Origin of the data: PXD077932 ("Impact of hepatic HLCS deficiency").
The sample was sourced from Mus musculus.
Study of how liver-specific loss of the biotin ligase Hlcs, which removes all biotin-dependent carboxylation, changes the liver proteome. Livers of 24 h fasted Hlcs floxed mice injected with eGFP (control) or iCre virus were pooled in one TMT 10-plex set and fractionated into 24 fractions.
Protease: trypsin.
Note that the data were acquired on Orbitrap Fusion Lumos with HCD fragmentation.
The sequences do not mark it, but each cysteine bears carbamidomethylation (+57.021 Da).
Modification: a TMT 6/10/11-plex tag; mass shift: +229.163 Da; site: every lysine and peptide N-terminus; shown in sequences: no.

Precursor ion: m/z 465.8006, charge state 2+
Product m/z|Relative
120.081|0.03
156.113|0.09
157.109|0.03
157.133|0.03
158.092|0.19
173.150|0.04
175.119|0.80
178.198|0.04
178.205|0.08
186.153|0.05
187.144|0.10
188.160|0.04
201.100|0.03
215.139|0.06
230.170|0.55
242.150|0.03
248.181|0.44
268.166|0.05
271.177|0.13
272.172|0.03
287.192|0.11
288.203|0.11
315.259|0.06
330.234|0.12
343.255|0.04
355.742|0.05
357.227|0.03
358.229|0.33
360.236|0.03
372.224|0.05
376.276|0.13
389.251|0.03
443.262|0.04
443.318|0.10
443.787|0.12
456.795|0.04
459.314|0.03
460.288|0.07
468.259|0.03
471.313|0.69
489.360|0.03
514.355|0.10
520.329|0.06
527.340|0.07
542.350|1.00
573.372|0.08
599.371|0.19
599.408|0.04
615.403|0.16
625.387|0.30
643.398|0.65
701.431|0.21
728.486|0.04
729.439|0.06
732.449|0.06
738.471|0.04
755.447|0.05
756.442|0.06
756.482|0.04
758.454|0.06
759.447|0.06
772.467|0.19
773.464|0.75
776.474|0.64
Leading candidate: GALATLR, 99%
Modified residues: only the fixed ones | Molecular formula: C38[13C]4H76N11[15N]O11 | Cleavages seen: 6 of 6 | Organism: Mus musculus | Residues the ladder does not order: none
Peak identities: 175.12 is y1, 288.20 is y2, 389.25 is y3, 460.29 is y4, 573.37 is y5, 287.19 is b1, 358.23 is b2, 471.31 is b3, 542.35 is b4, 643.40 is b5, 756.48 is b6, 157.11 is y1-H2O, 158.09 is y1-NH3, 271.18 is y2-NH3, 372.22 is y3-NH3, 443.26 is y4-NH3, 625.39 is b5-H2O, 738.47 is b6-H2O, 330.23 is a2, 443.32 is a3, 514.36 is a4, 615.40 is a5, 728.49 is a6, 456.80 is prec-H2O++, 187.14 is int. TL-CO, 215.14 is int. TL, 230.17 is cleaved tag